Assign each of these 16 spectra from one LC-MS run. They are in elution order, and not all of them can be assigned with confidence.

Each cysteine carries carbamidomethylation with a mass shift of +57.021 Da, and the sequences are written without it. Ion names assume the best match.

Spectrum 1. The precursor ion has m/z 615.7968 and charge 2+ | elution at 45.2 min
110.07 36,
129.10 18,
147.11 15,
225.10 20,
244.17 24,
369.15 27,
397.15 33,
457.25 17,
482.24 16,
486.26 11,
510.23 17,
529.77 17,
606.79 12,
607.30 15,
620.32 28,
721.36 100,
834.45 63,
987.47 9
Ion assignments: 721.36 -> y6+ | 834.45 -> y7+ | 110.07 -> immonium H | 397.15 -> b4+ | 620.32 -> y5+ | 369.15 -> a4+ | 225.10 -> internal-SH | 529.77 -> y9++ | 510.23 -> b5+ | 457.25 -> y4+ | 482.24 -> a5+ | 606.79 -> p-H2O++ | 486.26 -> y8++
Proposed peptide: GDSHLTYGQPR (confidence 0.99)
Calculated mass: 1229.5789 Da | Protein: Universal stress protein (PP_2132, Q88L05) | Residues: 83-93 | Taxon: Pseudomonas putida | Order not shown by the fragments: G1-D2, G8-R11

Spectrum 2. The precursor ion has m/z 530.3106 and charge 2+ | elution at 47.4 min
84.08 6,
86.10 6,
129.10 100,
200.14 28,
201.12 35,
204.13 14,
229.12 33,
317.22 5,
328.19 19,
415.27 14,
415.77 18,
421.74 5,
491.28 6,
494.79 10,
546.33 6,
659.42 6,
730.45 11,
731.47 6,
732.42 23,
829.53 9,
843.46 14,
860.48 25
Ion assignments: 129.10 -> y1-H2O+ | 200.14 -> b2+ | 860.48 -> y9+ | 732.42 -> y8+ | 328.19 -> b3+ | 204.13 -> y2+ | 843.46 -> y9-NH3+ | 494.79 -> y10++ | 86.10 -> immonium L/I | 491.28 -> y5+ | 84.08 -> immonium K-NH3 | 317.22 -> y3+ | 421.74 -> y9-H2O++
Proposed peptide: AKQGALSSLGK (confidence 0.99)
Calculated mass: 1058.6084 Da | Protein: Protein translocase subunit SecY (secY, Q88QL5) | Residues: 2-12 | Taxon: Pseudomonas putida | Order not shown by the fragments: G4-L6, G10-K11
Apparently also in the isolation window: DIVALKDRK [z=2] - 229.12 -> b2+ | 546.33 -> y4+ | 659.42 -> y5+ | 730.45 -> y6+ | 829.53 -> y7+

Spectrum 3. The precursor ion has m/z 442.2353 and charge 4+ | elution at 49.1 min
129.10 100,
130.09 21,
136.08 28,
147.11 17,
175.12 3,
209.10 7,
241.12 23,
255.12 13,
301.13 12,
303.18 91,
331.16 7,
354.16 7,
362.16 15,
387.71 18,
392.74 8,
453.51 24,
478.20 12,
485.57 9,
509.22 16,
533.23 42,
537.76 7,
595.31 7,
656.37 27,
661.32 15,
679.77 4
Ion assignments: 303.18 -> y2+ | 533.23 -> y4+ | 387.71 -> y6++ | 661.32 -> y5+ | 537.76 -> y9++ | 331.16 -> y5++ | 175.12 -> y1+
Proposed peptide: KLAHELNGELKDDQR (confidence 0.90)
Calculated mass: 1764.9119 Da | Protein: Cell division protein ZipA (zipA, Q88F24) | Residues: 256-270 | Taxon: Pseudomonas putida | Order not shown by the fragments: K1-L6, N7-E9

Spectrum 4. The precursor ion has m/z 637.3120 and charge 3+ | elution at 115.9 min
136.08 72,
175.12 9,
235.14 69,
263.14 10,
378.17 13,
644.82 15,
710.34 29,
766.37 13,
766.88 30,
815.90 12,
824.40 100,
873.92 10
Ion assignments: 824.40 -> y13++ | 136.08 -> immonium Y | 235.14 -> a2+ | 766.88 -> y12++ | 710.34 -> y11++ | 644.82 -> y10++ | 378.17 -> b3+ | 873.92 -> y14++ | 263.14 -> b2+ | 175.12 -> y1+
Proposed peptide: YVDLMVNEETRHTFR (confidence 0.90)
Calculated mass: 1908.9152 Da | Protein: Lysine--tRNA ligase (lysS, Q88MS3) | Residues: 166-180 | Taxon: Pseudomonas putida | Order not shown by the fragments: V6-F14

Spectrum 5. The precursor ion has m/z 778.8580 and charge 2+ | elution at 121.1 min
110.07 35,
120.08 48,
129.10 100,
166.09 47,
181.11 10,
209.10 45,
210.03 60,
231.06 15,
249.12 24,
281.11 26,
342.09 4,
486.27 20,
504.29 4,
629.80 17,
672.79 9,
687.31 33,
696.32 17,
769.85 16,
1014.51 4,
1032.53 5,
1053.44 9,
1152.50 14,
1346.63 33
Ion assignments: 120.08 -> immonium F | 166.09 -> y1+ | 687.31 -> b12-H2O++ | 281.11 -> y2+ | 249.12 -> a2+ | 486.27 -> b4-H2O+ | 696.32 -> b12++ | 629.80 -> b11-H2O++ | 769.85 -> p-H2O++ | 231.06 -> internal-DD | 1152.50 -> y10+ | 1053.44 -> y9+ | 1032.53 -> b9+ | 504.29 -> b4+ | 1014.51 -> b9-H2O+
Proposed peptide: EFKVKDGEVEDDF (confidence 0.90)
Calculated mass: 1555.7042 Da | Protein: VacJ lipoprotein (vacJ, Q88KX6) | Residues: 223-235 | Taxon: Pseudomonas putida | Order not shown by the fragments: E1-K3, K5-V9, E10-D11

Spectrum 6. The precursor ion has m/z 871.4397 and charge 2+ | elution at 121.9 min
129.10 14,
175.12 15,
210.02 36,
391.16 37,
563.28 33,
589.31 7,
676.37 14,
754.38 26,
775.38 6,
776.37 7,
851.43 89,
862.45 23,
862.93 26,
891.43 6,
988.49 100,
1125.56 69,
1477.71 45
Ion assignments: 988.49 -> y9+ | 851.43 -> y8+ | 1125.56 -> y10+ | 391.16 -> b3+ | 563.28 -> y10++ | 754.38 -> b6+ | 862.93 -> p-NH3++ | 175.12 -> y1+ | 676.37 -> y12++ | 775.38 -> b14-H2O++ | 891.43 -> b7+
Proposed peptide: FQDLLHHGGFNVTTR (confidence 0.90)
Calculated mass: 1740.8696 Da | Protein: Dual-specificity RNA methyltransferase RlmN (rlmN, Q88PK0) | Residues: 320-334 | Taxon: Pseudomonas putida | Order not shown by the fragments: F1-D3, G8-T14

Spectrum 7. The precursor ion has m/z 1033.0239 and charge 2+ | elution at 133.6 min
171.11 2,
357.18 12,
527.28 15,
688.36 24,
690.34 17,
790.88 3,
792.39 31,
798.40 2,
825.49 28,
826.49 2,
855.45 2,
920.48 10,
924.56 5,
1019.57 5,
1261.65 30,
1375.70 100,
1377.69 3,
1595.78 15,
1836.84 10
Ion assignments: 1375.70 -> y13+ | 792.39 -> y8+ | 1261.65 -> y12-NH3+ | 688.36 -> y13++ | 690.34 -> b7+ | 1595.78 -> y15+ | 527.28 -> b6+ | 357.18 -> b4+ | 920.48 -> y9+ | 1019.57 -> y10+ | 171.11 -> b2+ | 798.40 -> y15++
Proposed peptide: AVADLGYPCVVKPVMSSSGK (confidence 0.90)
Calculated mass: 2064.0384 Da | Protein: Formate-dependent phosphoribosylglycinamide formyltransferase (purT, Q88MW1) | Residues: 144-163 | Taxon: Pseudomonas putida | Order not shown by the fragments: A1-V2, A3-D4, P8-V10, P13-K20

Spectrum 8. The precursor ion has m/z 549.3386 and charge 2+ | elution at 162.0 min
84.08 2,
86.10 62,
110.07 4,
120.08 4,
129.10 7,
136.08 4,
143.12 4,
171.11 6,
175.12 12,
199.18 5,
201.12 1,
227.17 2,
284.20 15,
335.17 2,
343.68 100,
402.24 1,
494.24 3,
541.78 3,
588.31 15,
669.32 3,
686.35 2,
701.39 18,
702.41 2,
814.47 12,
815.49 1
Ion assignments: 86.10 -> immonium L/I | 701.39 -> y6+ | 284.20 -> b3+ | 588.31 -> y5+ | 814.47 -> y7+ | 175.12 -> y1+ | 171.11 -> b2+ | 199.18 -> internal-LI-CO | 143.12 -> a2+ | 227.17 -> internal-LI | 402.24 -> y3+
Proposed peptide: GLILIADNIR (confidence 0.99)
Calculated mass: 1096.6604 Da | Protein: Threonylcarbamoyl-AMP synthase (tsaC, Q88RQ9) | Residues: 54-63 | Taxon: Pseudomonas putida | Order not shown by the fragments: G1-L2, A6-D7, N8-I9

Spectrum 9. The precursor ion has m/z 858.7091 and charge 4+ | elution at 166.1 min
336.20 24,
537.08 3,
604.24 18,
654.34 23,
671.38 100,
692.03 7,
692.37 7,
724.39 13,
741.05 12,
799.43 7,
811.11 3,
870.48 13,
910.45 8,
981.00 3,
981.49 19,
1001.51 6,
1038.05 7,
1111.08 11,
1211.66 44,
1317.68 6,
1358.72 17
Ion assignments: 671.38 -> y7+ | 1211.66 -> y12+ | 336.20 -> y7++ | 654.34 -> b20+++ | 1358.72 -> y13+ | 870.48 -> y9+ | 724.39 -> b8-NH3+ | 741.05 -> b22+++ | 1111.08 -> b22++ | 910.45 -> b10-NH3+ | 692.03 -> b21+++ | 799.43 -> y8+ | 1001.51 -> y10+ | 981.00 -> b20++ | 811.11 -> b24+++
Proposed peptide: TVQAAAAKDAKAEDIVSPGHIFPLMAQPGGTLAR (confidence 0.60)

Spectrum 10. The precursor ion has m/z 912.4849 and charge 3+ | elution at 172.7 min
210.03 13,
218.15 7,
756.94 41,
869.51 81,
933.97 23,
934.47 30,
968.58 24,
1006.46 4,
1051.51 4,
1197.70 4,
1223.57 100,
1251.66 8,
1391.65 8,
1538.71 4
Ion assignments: 1223.57 -> b11+ | 869.51 -> y8+ | 756.94 -> y14++ | 934.47 -> b17++ iso1 | 968.58 -> y9+ | 933.97 -> b17++ | 1391.65 -> b13+ | 218.15 -> y2+ | 1051.51 -> b9+ | 1197.70 -> y11+ | 1538.71 -> b14+
Proposed peptide: VFADRADYLGDPAFTKVPVDQLVAK (confidence 0.90)
Calculated mass: 2734.4330 Da | Protein: Glutathione hydrolase proenzyme (ggt, Q88E09) | Residues: 309-333 | Taxon: Pseudomonas putida | Order not shown by the fragments: V1-L9, G10-D11, P12-A13, T15-K16, P18-V23, A24-K25

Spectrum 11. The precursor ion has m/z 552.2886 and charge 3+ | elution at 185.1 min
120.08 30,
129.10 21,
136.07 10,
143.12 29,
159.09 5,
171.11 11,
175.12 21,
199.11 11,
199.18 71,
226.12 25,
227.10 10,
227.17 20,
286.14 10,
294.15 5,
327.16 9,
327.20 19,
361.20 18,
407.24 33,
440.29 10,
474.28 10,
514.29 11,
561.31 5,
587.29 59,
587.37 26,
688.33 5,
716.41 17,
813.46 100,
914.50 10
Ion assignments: 587.29 -> y4+ | 143.12 -> a2+ | 175.12 -> y1+ | 327.20 -> internal-INV | 361.20 -> y2+ | 171.11 -> b2+ | 286.14 -> b3+ | 159.09 -> immonium W | 294.15 -> y4++ | 688.33 -> y5+
Proposed peptide: GLDINVAGNLTPEWR (confidence 0.80); alternatively GLDINVAGNITPEWR (confidence 0.10)
Apparently also in the isolation window: LLADTPQTPELWLR [z=3] - 227.17 -> b2+ | 474.28 -> y3+ | 514.29 -> b5+ | 587.37 -> y4+ | 716.41 -> y5+ | 813.46 -> y6+

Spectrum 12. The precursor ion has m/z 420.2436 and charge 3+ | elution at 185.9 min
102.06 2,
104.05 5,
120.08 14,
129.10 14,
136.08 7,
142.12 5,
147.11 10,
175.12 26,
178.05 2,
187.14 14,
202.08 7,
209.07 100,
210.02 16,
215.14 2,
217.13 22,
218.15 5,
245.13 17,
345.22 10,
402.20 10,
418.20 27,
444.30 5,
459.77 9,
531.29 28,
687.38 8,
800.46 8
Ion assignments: 531.29 -> y4+ | 418.20 -> y3+ | 175.12 -> y1+ | 120.08 -> immonium F | 187.14 -> a2+ | 687.38 -> y6+ | 800.46 -> y7+ | 215.14 -> b2+
Proposed peptide: LTPFLGVLQDR (confidence 0.99)
Calculated mass: 1257.7081 Da | Protein: Phosphogluconate dehydratase (edd, Q88P43) | Residues: 490-500 | Taxon: Pseudomonas putida | Order not shown by the fragments: L1-T2, P3-F4, G6-V7, Q9-D10

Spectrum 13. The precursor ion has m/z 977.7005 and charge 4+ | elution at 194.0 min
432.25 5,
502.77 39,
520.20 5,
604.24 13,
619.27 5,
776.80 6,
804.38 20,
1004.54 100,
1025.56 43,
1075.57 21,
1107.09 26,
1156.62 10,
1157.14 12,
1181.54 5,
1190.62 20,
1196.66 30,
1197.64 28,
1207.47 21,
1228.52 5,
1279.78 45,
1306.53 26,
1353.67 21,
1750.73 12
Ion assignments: 1004.54 -> y9+ | 502.77 -> y9++ | 1353.67 -> y12+ | 1075.57 -> y10+ | 432.25 -> y4+ | 1228.52 -> b22++
Proposed peptide: YHGYDNEQEGVM[Oxidation]DVVNGKADAFVYDAPYNVVAVDK (confidence 0.60)

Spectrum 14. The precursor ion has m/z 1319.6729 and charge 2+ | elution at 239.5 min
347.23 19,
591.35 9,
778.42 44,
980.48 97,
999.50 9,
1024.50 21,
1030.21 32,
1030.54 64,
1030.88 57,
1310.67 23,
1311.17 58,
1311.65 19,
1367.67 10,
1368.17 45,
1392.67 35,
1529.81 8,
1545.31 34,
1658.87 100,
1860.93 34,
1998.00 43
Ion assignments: 1658.87 -> y15+ | 980.48 -> b9+ | 1311.17 -> p-NH3++ | 778.42 -> b7+ | 1998.00 -> y18+ | 1860.93 -> y17+ | 1310.67 -> p-H2O++ | 1024.50 -> b19++ | 347.23 -> y3+ | 591.35 -> y5+ | 999.50 -> y18++
Proposed peptide: LTQANLHSDPAMIDEVAQLMITVK (confidence 0.60)

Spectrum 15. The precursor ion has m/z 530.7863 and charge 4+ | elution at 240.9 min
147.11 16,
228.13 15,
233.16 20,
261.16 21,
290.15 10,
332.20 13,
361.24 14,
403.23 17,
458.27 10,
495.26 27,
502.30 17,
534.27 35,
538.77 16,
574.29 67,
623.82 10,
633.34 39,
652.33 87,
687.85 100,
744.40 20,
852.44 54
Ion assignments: 687.85 -> y14++ | 652.33 -> y13++ | 574.29 -> y11++ | 852.44 -> y8+ | 633.34 -> b6+ | 534.27 -> b5+ | 495.26 -> y9++ | 261.16 -> b2+ | 233.16 -> a2+ | 744.40 -> y15++ | 403.23 -> b4+ | 147.11 -> y1+ | 538.77 -> y10++ | 228.13 -> internal-AGV | 361.24 -> y3+ | 332.20 -> b3+ | 290.15 -> internal-FAA | 623.82 -> y12++
Proposed peptide: LFAAMVLAGVASHSFAADTIK (confidence 0.99)
Calculated mass: 2119.1136 Da | Protein: Branched-chain amino acids ABC transporter-periplasmic leucine binding subunit (livK, Q88NR4) | Residues: 7-27 | Taxon: Pseudomonas putida | Order not shown by the fragments: L1-F2, S14-D18, T19-I20

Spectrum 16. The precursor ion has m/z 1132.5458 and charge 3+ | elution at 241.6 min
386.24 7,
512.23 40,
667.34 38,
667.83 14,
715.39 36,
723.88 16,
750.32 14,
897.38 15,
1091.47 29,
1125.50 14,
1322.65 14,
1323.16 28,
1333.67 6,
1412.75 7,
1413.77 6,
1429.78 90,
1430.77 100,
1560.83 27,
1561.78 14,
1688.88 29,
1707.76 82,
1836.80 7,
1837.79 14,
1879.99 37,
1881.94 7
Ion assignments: 1707.76 -> y14+ | 667.34 -> b11++ | 1688.88 -> b14+ | 723.88 -> b12++ | 897.38 -> y7+ | 750.32 -> y6+ | 1125.50 -> y9+ | 1837.79 -> y15+ iso1 | 1836.80 -> y15+ | 1333.67 -> b11+
Proposed peptide: PRPAWSLYAYQLIEPDEQLDLFACQESR (confidence 0.90)
Calculated mass: 3394.6292 Da | Protein: Uncharacterized protein (PP_2319, Q88KH1) | Residues: 12-39 | Taxon: Pseudomonas putida | Order not shown by the fragments: P1-Q11, P15-L19, D20-L21, A23-R28

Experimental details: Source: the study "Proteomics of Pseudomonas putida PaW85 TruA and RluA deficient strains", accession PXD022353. Organism: Pseudomonas putida KT2440. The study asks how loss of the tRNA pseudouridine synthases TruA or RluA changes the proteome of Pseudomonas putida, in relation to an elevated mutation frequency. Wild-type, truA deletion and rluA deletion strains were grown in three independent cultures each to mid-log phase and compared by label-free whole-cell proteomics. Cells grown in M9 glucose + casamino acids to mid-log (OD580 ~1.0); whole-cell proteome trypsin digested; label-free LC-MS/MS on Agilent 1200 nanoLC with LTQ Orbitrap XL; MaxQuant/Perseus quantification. Sample details: strain: PaW85 (KT2440 isogenic); material: whole cells; genotype: wild type; medium: M9 glucose + casamino acids; time: mid-log phase. Proteins were cut into peptides with trypsin. The mass spectrometer used for acquisition was LTQ Orbitrap XL.